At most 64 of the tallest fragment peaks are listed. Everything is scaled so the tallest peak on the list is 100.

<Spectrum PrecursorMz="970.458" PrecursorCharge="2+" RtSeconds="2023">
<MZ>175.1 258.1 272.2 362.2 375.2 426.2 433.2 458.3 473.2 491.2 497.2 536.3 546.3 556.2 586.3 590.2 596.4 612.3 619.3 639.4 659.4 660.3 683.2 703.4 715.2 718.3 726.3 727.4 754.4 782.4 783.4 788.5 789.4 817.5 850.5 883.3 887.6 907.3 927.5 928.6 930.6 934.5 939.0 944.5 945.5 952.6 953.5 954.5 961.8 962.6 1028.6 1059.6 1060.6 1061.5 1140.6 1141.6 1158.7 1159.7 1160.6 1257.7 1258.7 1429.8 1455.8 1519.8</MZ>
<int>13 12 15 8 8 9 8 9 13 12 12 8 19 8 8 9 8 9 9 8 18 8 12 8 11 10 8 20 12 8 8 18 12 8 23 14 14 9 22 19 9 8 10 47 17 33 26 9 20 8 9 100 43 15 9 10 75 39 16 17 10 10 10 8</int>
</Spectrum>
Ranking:
* ADAYDM[Oxidation]VVN[Deamidated]GVELGGGSIR (high)
Molecular formula: C81H130N22O31S
Calculated mass: 1938.8993 Da
Explained intensity: 58%
Cleavages seen: 13 of 18
Peak annotations: 175.1 (y1) | 258.1 (b3) | 375.2 (y3) | 473.2 (y10^2) | 536.3 (b5) | 546.3 (y6) | 659.4 (y7) | 660.3 (y7 isotope) | 683.2 (b6) | 703.4 (y14^2) | 754.4 (a7) | 782.4 (b7) | 788.5 (y8) | 789.4 (y8 isotope) | 887.6 (y9) | 927.5 (y10-17) | 944.5 (y10) | 945.5 (y10 isotope) | 961.8 (prec-18^2) | 1059.6 (y11) | 1060.6 (y11 isotope) | 1140.6 (y12-18) | 1141.6 (y12-17) | 1158.7 (y12) | 1159.7 (y12 isotope) | 1257.7 (y13) | 1258.7 (y13 isotope) | 1519.8 (y15)

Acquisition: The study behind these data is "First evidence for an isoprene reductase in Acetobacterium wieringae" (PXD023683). The sample: organism: enrichment culture (Acetobacterium wieringae and Comamonas sp.); material: cells; medium: H2/bicarbonate minimal medium; treatment: no isoprene; time: 10 days. Protein digestion was performed with trypsin. Fragment spectra were generated by HCD and measured on Orbitrap Fusion Lumos. Fragment masses are of low resolution, good to about 0.5 m/z.